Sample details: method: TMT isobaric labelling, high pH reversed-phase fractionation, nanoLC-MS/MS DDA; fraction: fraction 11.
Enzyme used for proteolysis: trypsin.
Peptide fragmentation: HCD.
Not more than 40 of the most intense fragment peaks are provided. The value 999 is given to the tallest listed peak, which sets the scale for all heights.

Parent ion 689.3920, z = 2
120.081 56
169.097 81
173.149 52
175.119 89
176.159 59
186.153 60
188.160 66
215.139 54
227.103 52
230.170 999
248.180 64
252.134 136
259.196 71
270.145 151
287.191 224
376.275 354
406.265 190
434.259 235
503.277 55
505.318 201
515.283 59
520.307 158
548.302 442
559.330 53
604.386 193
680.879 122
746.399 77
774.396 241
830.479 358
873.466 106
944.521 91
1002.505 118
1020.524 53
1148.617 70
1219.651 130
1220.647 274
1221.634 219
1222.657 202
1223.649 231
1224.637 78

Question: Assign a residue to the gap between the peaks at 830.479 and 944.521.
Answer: A gap of 114.042 fits asparagine (N), residue mass 114.043.

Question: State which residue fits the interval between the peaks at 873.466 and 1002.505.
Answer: gap=129.039; residue=glutamate (E); residue mass=129.043

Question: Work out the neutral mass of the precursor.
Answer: The value is 1376.769 Da, the product of (m/z − 1.00728) and 2.

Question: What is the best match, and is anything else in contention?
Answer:
  [TMT6plex]-GFNPEVEK[TMT6plex] (very strong)

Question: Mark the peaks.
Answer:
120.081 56 imm F
169.097 81 unknown
173.149 52 unknown
175.119 89 unknown
176.159 59 unknown
186.153 60 unknown
188.160 66 unknown
215.139 54 unknown
227.103 52 int. PE
230.170 999 tag ion
248.180 64 unknown
252.134 136 unknown
259.196 71 a(1)
270.145 151 unknown
287.191 224 b(1)
376.275 354 y(1)
406.265 190 a(2)
434.259 235 b(2)
503.277 55 unknown
505.318 201 y(2)
515.283 59 unknown
520.307 158 a(3)
548.302 442 b(3)
559.330 53 unknown
604.386 193 y(3)
680.879 122 p-NH3 2+
746.399 77 a(5)
774.396 241 b(5)
830.479 358 y(5)
873.466 106 b(6)
944.521 91 y(6)
1002.505 118 b(7)
1020.524 53 unknown
1148.617 70 unknown
1219.651 130 unknown
1220.647 274 unknown
1221.634 219 unknown
1222.657 202 unknown
1223.649 231 unknown
1224.637 78 unknown